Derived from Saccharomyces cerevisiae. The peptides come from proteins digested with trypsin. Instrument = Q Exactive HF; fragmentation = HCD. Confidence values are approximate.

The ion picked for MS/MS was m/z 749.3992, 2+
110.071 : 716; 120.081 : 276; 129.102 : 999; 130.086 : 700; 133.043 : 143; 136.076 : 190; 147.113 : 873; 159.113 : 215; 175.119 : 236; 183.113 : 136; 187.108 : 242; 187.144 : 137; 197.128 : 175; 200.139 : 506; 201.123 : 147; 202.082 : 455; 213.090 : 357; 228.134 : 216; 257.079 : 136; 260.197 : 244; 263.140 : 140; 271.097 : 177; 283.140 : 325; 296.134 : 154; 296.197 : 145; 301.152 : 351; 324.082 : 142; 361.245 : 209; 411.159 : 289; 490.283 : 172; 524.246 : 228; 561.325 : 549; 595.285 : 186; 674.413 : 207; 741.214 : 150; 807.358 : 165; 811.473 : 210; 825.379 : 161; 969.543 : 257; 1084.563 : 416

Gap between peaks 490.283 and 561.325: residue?
Observed 71.042, residue mass 71.037, matched to alanine (A).

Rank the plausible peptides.
VSNIDGTHIAETLK 0.99

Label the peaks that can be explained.
110.071 -> imm(H), 129.102 -> y1-H2O, 130.086 -> y1-NH3, 147.113 -> y1, 159.113 -> a2, 187.108 -> b2, 200.139 -> internal NI-CO, 202.082 -> internal SN, 228.134 -> internal NI, 260.197 -> y2, 283.140 -> b3-H2O, 296.134 -> internal GTH, 301.152 -> b3, 361.245 -> y3, 411.159 -> internal DGTH, 490.283 -> y4, 561.325 -> y5, 674.413 -> y6, 807.358 -> b8-NH3, 811.473 -> y7, 969.543 -> y9, 1084.563 -> y10

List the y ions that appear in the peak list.
y1, y2, y3, y4, y5, y6, y7, y9 and y10.